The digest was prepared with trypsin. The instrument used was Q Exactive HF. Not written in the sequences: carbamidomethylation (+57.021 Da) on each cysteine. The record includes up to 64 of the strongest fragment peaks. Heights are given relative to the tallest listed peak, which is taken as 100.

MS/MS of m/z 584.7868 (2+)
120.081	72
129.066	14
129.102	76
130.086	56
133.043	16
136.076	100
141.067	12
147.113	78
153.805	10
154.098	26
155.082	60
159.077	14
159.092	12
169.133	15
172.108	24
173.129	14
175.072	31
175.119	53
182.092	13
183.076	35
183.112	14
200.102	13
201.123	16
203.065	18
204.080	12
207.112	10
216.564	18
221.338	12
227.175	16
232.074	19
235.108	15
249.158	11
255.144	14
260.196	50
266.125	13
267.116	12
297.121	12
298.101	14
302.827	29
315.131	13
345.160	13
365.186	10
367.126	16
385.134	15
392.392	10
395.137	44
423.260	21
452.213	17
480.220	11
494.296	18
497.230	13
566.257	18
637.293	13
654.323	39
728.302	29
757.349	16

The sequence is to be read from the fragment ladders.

Neutral mass 1167.559 Da (precursor m/z 584.7868, 2+).

Series: y; read from: C-terminus; start: water plus a proton (19.018):
y1 147.113: +128.095 = K
y2 260.196: +113.083 = L/I
y3 423.260: +163.064 = Y
y4 494.296: +71.036 = A
y5 654.323: +160.027 = C(+57.02)
Mass difference, last y ion to MH+: 514.24 = a gap of unknown composition

Take a proton (1.007) as the start and read the b series from the N-terminus:
b2 200.102: +199.095 = a gap (could be A + Q, in either order)
b3 315.131: +115.029 = D

b 315.131 plus y 654.323 differs from the neutral mass plus two protons by 200.12 = a gap (could be L/I + S, or T + V, in either order)

Sequence with mass gaps: [199.095 Da]D[200.12 Da]CAYLK. Each L may be isoleucine.

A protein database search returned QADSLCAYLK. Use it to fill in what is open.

QA accounts for the 199.095 gap (calc. 199.096).
SL accounts for the 200.12 gap (calc. 200.116).
The peptide's calculated mass is 1167.559 Da.

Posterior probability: 0.99
Fragment matches:
* 129.10 = y1-H2O
* 130.09 = y1-NH3
* 133.04 = imm C(cam)
* 136.08 = imm Y
* 147.11 = y1
* 172.11 = a2
* 173.13 = internal SL-CO
* 175.07 = internal DS-CO
* 182.09 = b2-H2O
* 183.08 = b2-NH3
* 183.11 = internal SL-H2O
* 200.10 = b2
* 201.12 = internal SL
* 203.07 = internal DS
* 204.08 = internal CA-CO
* 207.11 = internal AY-CO
* 232.07 = internal CA
* 235.11 = internal AY
* 260.20 = y2
* 297.12 = b3-H2O
* 298.10 = b3-NH3
* 315.13 = b3
* 345.16 = internal LCA
* 385.13 = b4-NH3
* 395.14 = internal CAY
* 423.26 = y3
* 494.30 = y4
* 497.23 = b5-H2O
* 637.29 = y5-NH3
* 654.32 = y5
* 728.30 = b7-H2O